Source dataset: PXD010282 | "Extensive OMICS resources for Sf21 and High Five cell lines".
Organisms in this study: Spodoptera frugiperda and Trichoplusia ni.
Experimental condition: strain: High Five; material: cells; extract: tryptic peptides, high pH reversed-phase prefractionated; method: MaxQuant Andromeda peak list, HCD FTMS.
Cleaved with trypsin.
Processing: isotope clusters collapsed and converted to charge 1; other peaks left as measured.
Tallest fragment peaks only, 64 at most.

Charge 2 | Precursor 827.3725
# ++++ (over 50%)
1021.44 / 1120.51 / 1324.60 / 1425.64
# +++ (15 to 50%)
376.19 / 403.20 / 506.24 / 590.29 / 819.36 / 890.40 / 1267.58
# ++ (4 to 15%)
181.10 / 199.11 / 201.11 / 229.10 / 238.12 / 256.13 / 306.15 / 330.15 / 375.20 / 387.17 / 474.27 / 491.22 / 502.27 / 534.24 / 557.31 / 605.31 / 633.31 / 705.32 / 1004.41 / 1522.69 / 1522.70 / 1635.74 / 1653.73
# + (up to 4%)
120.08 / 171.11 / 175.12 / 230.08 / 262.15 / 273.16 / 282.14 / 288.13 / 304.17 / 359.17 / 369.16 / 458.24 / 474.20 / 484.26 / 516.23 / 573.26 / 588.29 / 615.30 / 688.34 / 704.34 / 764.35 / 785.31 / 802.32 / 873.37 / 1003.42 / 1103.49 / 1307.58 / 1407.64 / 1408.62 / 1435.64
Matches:
#1 MPTGFVMANDVDNSR	near certain, 99%
Modified residues: none; Molecular formula: C68H108N20O24S2; Intensity explained: 92%; Bond coverage: 14 of 14; Precursor neutral mass: 1652.730 Da
Identified fragments:
- F immonium, 120.08
- int(PT-CO), 171.11
- y1, 175.12
- int(PT-H2O), 181.10
- int(PT), 199.11
- a2, 201.11
- b2, 229.10
- int(ND), 230.08
- int(PTG-H2O), 238.12
- int(PTG), 256.13
- y2, 262.15
- int(TGF-H2O), 288.13
- int(GFV), 304.17
- int(TGF), 306.15
- b3, 330.15
- y3-NH3, 359.17
- b4-H2O, 369.16
- y3, 376.19
- b4, 387.17
- int(PTGF), 403.20
- y4-NH3, 474.20
- y4, 491.22
- int(PTGFV), 502.27
- a5, 506.24
- b5-H2O, 516.23
- b5, 534.24
- y5-NH3, 573.26
- y5, 590.29
- a6, 605.31
- b6-H2O, 615.30
- b6, 633.31
- y6, 705.32
- b7, 764.35
- y7, 819.36
- y8-NH3, 873.37
- y8, 890.40
- y9-H2O, 1003.42
- y9-NH3, 1004.41
- y9, 1021.44
- y10-NH3, 1103.49
- y10, 1120.51
- y11, 1267.58
- y12, 1324.60
- y13-H2O, 1407.64
- y13-NH3, 1408.62
- y13, 1425.64
- y14, 1522.69
- precursor, 1653.73